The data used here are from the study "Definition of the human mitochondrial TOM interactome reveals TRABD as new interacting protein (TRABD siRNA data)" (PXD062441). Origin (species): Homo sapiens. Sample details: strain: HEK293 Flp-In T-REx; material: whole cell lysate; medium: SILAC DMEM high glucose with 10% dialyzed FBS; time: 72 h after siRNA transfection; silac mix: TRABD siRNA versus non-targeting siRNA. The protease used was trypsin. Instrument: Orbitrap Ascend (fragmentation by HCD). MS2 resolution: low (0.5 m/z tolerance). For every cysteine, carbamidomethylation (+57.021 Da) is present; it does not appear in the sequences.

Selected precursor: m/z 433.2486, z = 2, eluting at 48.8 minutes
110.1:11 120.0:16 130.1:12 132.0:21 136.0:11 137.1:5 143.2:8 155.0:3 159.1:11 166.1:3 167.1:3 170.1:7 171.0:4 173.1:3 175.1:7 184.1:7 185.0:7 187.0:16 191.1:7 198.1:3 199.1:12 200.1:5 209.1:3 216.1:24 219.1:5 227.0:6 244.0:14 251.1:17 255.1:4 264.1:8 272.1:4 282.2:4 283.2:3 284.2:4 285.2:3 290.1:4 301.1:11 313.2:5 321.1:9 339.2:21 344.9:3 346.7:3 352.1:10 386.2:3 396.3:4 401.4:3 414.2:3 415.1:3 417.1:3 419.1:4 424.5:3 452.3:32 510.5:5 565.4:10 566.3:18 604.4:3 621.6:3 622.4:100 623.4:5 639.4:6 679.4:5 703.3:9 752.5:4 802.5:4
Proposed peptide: GWGLLGPR(+10) (almost certain)
PTMs: a heavy SILAC label on R8
Formula: C34[13C]6H62N8[15N]4O9
Calculated mass: 864.4845 Da
Precursor error: -2.2 ppm
Bond coverage: 6 of 7
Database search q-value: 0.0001
Protein match: ATP-dependent RNA helicase DHX30 (DHX30, Q7L2E3)
Residues: 123-130
Protein's organism: Homo sapiens
Observed mass: 864.483 Da
Assignments: {"159.1": "imm. W", "185.0": "y1", "216.1": "a2", "244.0": "b2", "264.1": "y2-H2O", "282.2": "y2", "301.1": "b3", "321.1": "y3-H2O", "339.2": "y3", "386.2": "a4", "396.3": "b4-H2O", "414.2": "b4", "452.3": "y4", "565.4": "y5", "566.3": "b6-H2O", "604.4": "y6-H2O", "622.4": "y6", "623.4": "y6 isotope"}